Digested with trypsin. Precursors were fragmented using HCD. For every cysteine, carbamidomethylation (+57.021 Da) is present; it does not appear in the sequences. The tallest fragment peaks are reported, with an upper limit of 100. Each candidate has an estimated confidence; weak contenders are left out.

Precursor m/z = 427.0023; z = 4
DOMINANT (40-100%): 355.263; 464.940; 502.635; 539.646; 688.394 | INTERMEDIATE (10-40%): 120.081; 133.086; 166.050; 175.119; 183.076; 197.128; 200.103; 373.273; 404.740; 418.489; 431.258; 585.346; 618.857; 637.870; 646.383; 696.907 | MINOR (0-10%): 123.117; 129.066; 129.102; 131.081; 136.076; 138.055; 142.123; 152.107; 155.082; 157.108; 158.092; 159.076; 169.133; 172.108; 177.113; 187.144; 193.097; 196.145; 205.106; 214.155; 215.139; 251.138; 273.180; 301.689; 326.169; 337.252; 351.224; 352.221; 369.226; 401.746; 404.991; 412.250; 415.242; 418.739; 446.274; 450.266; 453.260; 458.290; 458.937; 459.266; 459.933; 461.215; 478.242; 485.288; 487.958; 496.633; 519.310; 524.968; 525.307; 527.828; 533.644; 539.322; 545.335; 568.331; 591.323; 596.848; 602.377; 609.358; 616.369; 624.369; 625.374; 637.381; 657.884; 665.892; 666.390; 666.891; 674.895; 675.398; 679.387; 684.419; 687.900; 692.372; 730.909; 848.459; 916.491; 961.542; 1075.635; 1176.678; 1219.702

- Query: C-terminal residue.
  Arginine, i.e. R.

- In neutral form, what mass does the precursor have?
  M = (m/z − 1.00728) × 4 = 1703.980 Da.

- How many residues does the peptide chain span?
  It contains 15 residues.

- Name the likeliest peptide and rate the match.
  1) AQITGYRLTVGLTRR 0.99

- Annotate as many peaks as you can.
  131.081 int(TG-CO), 136.076 Imm-Y, 157.108 y1-H2O, 158.092 y1-NH3, 159.076 int(TG), 172.108 a2, 175.119 y1, 183.076 b2-NH3, 187.144 int(IT-CO), 197.128 int(IT-H2O), 200.103 b2, 215.139 int(IT), 273.180 y4 2+, 301.689 y5 2+, 351.224 y6 2+, 401.746 y7 2+, 412.250 y10 3+, 415.242 y3-NH3, 431.258 y11 3+, 458.290 y8 2+, 464.940 y12 3+, 478.242 int(TGYR), 502.635 y13 3+, 527.828 y9-NH3 2+, 585.346 y5-NH3, 602.377 y5, 609.358 y10-NH3 2+, 637.381 y11-H2O 2+, 637.870 y11-NH3 2+, 646.383 y11 2+, 684.419 y6-NH3, 688.394 y12-NH3 2+, 696.907 y12 2+

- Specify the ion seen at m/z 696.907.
  The signal at m/z 696.907 is annotated y12 2+: the last 12 residues (TGYRLTVGLTRR), charge 2+.

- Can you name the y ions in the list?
  y1, y4, y5, y6, y7, y8, y10, y11, y12 and y13.

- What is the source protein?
  Fibronectin (FN1, P02751), residues 1022 to 1036.